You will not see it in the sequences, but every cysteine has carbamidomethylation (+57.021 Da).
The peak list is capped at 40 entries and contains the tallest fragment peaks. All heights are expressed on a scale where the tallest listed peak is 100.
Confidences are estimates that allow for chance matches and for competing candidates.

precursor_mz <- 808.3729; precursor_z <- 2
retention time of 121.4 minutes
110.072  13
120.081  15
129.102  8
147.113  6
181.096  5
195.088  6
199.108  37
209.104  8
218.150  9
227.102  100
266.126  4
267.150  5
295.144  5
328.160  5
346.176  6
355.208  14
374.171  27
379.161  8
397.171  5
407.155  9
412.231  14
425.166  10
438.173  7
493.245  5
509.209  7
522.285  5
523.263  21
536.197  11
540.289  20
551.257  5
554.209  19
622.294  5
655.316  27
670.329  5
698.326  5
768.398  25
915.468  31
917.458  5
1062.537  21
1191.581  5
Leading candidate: (pyro)-QDTPEFFIDQGHAK - almost certain, 98%
Modified residues: cyclisation to pyroglutamate on the N-terminus; Chemical formula: C73H102N18O24; Theoretical neutral mass: 1614.7314 Da; Mass error: -0.1 ppm; Explained intensity: 89%; Protein match: BPI fold-containing family B member 1 (BPIFB1, Q8TDL5); Residues: 343-356; Order not shown by the fragments: Q1-P4
Fragment annotation: imm. H = 110.072, imm. F = 120.081, y1-18 = 129.102, y1 = 147.113, internal TP-18 = 181.096, internal GH = 195.088, internal TP = 199.108, internal HA = 209.104, y2 = 218.150, internal PE = 227.102, internal GHA = 266.126, internal FF-28 = 267.150, internal FF = 295.144, y3 = 355.208, internal PEF = 374.171, a4 = 397.171, b4-18 = 407.155, y4 = 412.231, b4 = 425.166, internal DQGH = 438.173, y5-17 = 523.263, b5-18 = 536.197, y5 = 540.289, b5 = 554.209, y6 = 655.316, y7 = 768.398, y8 = 915.468, y9 = 1062.537, y10 = 1191.581

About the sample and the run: The sample derives from Homo sapiens. Sample conditions: material: peripheral blood mononuclear cells; treatment: inflammatory stimulation plus dexamethasone; extract: cytoplasmic proteins. Fragmentation was carried out by HCD.